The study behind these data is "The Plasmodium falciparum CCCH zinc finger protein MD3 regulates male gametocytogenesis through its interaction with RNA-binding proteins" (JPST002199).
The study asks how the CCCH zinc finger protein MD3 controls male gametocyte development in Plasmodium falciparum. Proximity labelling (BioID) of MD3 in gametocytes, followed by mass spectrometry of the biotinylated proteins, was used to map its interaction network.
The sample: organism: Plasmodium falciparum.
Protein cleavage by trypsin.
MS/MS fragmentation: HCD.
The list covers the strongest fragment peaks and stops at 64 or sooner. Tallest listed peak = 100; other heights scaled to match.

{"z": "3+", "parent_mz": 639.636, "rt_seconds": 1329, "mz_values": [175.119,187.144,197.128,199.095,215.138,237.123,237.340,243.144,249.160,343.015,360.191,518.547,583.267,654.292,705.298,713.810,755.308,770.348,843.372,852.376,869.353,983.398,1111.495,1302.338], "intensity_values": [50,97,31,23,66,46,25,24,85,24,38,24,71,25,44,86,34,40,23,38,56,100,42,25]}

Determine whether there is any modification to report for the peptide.
None.

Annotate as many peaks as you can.
y8 = 983.398, a2 = 187.144, y12^2 = 713.810, y4 = 583.267, b2 = 215.138, y7 = 869.353, y1 = 175.119, y12-NH3^2 = 705.298, y9 = 1111.495, y13^2 = 770.348, b3-H2O = 360.191, y6 = 755.308, b2-H2O = 197.128, int. NK = 243.144, y14-NH3^2 = 843.372

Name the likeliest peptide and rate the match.
LTYISNNKNNGDNYMR
Confidence: very strong

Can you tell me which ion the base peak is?
You are looking at y8 at m/z 983.398, which corresponds to the last 8 residues (NNGDNYMR), charge 1+.